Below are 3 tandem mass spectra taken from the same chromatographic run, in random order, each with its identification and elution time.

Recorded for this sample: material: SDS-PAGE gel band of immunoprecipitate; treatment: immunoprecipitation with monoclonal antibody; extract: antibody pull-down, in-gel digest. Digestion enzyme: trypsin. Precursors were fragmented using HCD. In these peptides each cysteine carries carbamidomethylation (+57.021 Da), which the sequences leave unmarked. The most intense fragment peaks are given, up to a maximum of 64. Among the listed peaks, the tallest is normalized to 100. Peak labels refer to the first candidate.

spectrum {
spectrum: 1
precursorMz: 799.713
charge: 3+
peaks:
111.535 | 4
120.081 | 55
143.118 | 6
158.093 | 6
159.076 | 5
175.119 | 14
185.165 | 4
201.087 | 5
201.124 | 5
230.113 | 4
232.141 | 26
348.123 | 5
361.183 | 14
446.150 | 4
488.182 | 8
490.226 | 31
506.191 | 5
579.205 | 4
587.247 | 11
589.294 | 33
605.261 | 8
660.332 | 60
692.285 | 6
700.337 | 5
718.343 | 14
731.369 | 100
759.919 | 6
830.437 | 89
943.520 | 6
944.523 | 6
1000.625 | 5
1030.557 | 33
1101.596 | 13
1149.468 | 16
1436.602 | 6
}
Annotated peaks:
- y1, 175.119
- y2, 232.141
- y3, 361.183
- y4, 490.226
- y5, 589.294
- y6, 660.332
- y7, 731.369
- y8, 830.437
- y9, 943.520
- y10, 1030.557
- y11, 1101.596
- b2, 159.076
- b3, 230.113
- b5, 506.191
- b6, 605.261
- b7, 718.343
- b11, 1149.468
- y1-17, 158.093
- b5-18, 488.182
- b6-18, 587.247
- b7-18, 700.337
- b14-18, 1436.602
- int AE, 201.087
- int LS, 201.124
- int AEM[Oxidation], 348.123
- imm. F, 120.081
- y9 iso1, 944.523
Candidate sequences:
#1 SAAEM[Oxidation]VLSDDNFASIVAAVEEGR, 0.99
RT (min): 62.7

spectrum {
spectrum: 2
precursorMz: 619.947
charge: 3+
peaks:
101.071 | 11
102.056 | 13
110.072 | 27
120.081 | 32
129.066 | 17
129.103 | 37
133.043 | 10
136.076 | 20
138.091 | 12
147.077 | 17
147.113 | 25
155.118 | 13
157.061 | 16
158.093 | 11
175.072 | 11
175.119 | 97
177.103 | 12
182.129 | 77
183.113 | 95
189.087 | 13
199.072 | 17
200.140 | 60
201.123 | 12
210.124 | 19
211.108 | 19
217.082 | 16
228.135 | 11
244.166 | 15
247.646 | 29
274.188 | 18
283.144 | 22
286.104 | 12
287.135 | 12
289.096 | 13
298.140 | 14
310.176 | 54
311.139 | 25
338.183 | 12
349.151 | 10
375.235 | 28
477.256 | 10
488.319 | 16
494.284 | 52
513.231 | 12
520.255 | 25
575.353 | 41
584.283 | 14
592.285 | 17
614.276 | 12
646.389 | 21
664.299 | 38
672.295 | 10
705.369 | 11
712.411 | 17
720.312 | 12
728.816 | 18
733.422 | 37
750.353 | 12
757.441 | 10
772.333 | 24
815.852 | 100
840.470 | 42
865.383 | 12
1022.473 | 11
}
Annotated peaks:
- y1, 175.119
- y3, 494.284
- y3(2+), 247.646
- y8(2+), 520.255
- y9(2+), 584.283
- y10(2+), 664.299
- y11(2+), 728.816
- y12(2+), 772.333
- y13(2+), 815.852
- y14(2+), 865.383
- b2, 228.135
- y1-17, 158.093
- y3-17, 477.256
- y4-17, 592.285
- y5-17, 705.369
- y8-17, 1022.473
- y11-17(2+), 720.312
- b2-18, 210.124
- b2-17, 211.108
- b3-17, 298.140
- b5-18, 513.231
- a1, 101.071
- a2, 200.140
- parent-17(3+), 614.276
- int SS-28, 147.077
- int SS-18, 157.061
- int SS, 175.072
- int SE-28, 189.087
- int SE-18, 199.072
- int SE, 217.082
- int CQ, 289.096
- imm. E, 102.056
- imm. C(cam), 133.043
- imm. Y, 136.076
Candidate sequences:
#1 QVSSECQGEMLDYRR, 0.99
RT (min): 31.9

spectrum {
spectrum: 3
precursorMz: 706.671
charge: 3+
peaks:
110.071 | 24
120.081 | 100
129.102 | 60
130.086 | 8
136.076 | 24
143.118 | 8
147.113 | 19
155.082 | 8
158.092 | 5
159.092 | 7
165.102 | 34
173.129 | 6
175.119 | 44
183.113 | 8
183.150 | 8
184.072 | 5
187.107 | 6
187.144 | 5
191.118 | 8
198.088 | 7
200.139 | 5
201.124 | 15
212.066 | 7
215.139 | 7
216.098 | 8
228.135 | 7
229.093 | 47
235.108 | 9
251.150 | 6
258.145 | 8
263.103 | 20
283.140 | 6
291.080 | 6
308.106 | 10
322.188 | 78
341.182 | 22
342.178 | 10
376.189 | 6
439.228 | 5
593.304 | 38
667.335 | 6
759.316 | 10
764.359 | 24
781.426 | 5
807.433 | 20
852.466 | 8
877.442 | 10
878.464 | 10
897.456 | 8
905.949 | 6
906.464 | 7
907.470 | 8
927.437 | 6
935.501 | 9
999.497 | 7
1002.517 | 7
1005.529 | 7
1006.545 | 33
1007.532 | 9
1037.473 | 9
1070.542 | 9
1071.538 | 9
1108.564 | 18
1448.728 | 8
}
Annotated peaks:
- y1, 175.119
- y2, 322.188
- y5, 593.304
- y7, 807.433
- y10, 1108.564
- y13, 1448.728
- y16(2+), 877.442
- y17(2+), 905.949
- b2, 308.106
- y1-17, 158.092
- y12-18(2+), 667.335
- int GGT-18, 198.088
- int GGT, 216.098
- int PDK, 341.182
- imm. F, 120.081
Candidate sequences:
#1 FCGGTFPDKTEATIGVDFR, 0.99
RT (min): 45.0